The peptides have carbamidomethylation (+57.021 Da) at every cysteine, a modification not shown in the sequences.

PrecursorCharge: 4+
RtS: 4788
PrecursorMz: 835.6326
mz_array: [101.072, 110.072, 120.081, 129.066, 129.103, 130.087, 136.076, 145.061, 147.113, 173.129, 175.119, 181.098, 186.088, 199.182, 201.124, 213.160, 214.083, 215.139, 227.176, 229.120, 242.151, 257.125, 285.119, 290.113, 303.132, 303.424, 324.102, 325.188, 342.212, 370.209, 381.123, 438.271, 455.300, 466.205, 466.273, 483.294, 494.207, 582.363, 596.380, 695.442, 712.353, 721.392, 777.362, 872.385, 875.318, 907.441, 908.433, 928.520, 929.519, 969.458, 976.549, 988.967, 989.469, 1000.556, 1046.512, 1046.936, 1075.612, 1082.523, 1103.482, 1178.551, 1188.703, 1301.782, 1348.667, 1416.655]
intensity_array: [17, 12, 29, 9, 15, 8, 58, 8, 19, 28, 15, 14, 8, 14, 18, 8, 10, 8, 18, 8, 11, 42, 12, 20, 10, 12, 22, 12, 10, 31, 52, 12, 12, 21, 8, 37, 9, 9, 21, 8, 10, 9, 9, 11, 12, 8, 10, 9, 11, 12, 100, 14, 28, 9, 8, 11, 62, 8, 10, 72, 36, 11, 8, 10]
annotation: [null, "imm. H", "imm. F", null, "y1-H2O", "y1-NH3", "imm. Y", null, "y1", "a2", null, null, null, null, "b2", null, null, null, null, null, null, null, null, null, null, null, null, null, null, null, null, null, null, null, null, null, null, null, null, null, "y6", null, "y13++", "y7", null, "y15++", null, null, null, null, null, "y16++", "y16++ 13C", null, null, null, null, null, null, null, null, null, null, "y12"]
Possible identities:
* SLGPNTCSSN(+0.98)GSSLYFIHGPNLYCYSSIDK (confidence 0.70)
* SLGPN(+0.98)TCSSNGSSLYFIHGPNLYCYSSIDK (confidence 0.15)
* SLGPNTCSSNGSSLYFIHGPNLYCYSSIDK with an M+1 precursor (confidence 0.05)
Deamidation and a 13C precursor both add about 1 Da.
Taxon: Mus musculus

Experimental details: The study's record names Homo sapiens and Mus musculus. The peptides result from digestion with trypsin. Acquired with HCD fragmentation.